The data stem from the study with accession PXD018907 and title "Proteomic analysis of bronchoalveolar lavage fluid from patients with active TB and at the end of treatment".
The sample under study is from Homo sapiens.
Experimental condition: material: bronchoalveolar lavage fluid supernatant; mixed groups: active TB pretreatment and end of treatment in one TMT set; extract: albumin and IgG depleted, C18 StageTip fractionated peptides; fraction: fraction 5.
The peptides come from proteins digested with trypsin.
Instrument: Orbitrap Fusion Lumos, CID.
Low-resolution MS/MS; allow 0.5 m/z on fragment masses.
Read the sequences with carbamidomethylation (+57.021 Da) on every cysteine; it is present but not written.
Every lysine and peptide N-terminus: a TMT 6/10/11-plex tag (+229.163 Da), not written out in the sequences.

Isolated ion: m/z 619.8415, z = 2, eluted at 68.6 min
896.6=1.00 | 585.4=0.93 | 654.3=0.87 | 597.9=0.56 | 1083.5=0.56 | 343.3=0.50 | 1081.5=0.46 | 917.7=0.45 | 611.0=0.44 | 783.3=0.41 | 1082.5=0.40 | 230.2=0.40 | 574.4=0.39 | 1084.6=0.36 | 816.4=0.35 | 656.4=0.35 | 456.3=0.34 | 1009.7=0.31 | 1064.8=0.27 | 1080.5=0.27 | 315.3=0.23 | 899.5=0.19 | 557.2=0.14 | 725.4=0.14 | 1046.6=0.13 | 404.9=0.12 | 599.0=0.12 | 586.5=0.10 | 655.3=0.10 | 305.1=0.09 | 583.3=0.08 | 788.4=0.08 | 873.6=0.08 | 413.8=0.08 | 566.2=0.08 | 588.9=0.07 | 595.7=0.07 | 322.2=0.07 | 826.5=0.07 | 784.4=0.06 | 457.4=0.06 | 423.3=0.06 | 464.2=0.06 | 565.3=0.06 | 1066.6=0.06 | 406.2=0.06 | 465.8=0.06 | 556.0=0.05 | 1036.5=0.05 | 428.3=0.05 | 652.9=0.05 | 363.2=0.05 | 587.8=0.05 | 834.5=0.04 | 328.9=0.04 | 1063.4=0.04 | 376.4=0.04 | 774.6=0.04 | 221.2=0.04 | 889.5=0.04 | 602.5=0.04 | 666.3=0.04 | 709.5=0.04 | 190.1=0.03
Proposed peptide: LLEACTFR - very high, 99%
PTMs: only the fixed ones
Molecular formula: C52[13C]4H92N13[15N]O15S
Calculated monoisotopic mass: 1237.6692 Da
Mass error: -0.6 ppm
Bonds covered: 7 of 7
Organism: Homo sapiens
Cleavage: one end was not made by the enzyme
Order not shown by the fragments: none
Assigned peaks:
y2-NH3: 305.1
a1: 315.3
y2: 322.2
b1: 343.3
y3-NH3: 406.2
y3: 423.3
a2: 428.3
b2: 456.3
b2 iso1: 457.4
y4-H2O: 565.3
y4-NH3: 566.2
y4: 583.3
b3: 585.4
b3 iso1: 586.5
p-H2O++: 611.0
y5: 654.3
y5 iso1: 655.3
b4: 656.4
y6: 783.3
y6 iso1: 784.4
a5: 788.4
b5: 816.4
a6: 889.5
y7: 896.6
b6-H2O: 899.5
b7-H2O: 1046.6
b7: 1064.8